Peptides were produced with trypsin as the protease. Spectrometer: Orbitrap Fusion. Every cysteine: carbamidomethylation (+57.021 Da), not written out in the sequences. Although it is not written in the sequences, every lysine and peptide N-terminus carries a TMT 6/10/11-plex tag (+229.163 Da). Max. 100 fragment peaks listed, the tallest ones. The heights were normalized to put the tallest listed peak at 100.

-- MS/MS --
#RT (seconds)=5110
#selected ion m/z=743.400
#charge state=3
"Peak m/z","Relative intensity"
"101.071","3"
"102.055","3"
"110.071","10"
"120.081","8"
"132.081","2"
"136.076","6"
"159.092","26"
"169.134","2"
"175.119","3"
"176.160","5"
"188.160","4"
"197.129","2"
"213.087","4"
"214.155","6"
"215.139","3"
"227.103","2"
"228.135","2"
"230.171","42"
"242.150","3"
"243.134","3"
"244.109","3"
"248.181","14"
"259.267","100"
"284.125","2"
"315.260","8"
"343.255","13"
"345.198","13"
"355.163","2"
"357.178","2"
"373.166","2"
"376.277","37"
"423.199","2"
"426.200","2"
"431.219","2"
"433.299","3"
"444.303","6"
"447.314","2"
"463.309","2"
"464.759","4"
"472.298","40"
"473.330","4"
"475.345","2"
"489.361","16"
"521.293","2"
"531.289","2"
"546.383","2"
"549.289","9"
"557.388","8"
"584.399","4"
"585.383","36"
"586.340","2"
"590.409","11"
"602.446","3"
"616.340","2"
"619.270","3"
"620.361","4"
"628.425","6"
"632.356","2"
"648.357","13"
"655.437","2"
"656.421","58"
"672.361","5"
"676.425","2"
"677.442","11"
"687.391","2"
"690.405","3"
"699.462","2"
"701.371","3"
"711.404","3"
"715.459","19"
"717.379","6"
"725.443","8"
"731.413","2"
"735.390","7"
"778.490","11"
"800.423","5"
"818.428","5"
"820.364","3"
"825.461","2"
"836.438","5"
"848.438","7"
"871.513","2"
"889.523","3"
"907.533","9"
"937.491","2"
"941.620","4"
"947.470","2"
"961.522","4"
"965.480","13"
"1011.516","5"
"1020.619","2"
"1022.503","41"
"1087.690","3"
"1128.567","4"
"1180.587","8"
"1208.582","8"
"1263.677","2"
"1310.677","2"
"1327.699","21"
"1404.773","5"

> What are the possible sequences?
N[Deamidated]GFVSTEGWLETSTLK
Confidence: very high

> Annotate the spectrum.
102.055 -> immonium E, 120.081 -> immonium F, 159.092 -> immonium W, 230.171 -> tag ion, 345.198 -> b1, 376.277 -> y1, 489.361 -> y2, 521.293 -> a3, 549.289 -> b3, 590.409 -> y3, 620.361 -> a4, 648.357 -> b4, 677.442 -> y4, 717.379 -> b5-H2O, 735.390 -> b5, 778.490 -> y5, 818.428 -> b6-H2O, 836.438 -> b6, 889.523 -> y6-H2O, 907.533 -> y6, 937.491 -> a7, 947.470 -> b7-H2O, 965.480 -> b7, 1020.619 -> y7, 1022.503 -> b8, 1180.587 -> a9, 1208.582 -> b9

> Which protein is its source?
1-(5-phosphoribosyl)-5-[(5-phosphoribosylamino)methylideneamino] imidazole-4-carboxamide isomerase (hisA, O35006), residues 135 to 150.

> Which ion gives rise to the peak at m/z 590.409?
That peak, m/z 590.409, is y3: the last 3 residues (TLK), charge 1+.

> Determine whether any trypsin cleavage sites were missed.
None.

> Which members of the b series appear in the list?
b1, b3, b4, b5, b6, b7, b8 and b9.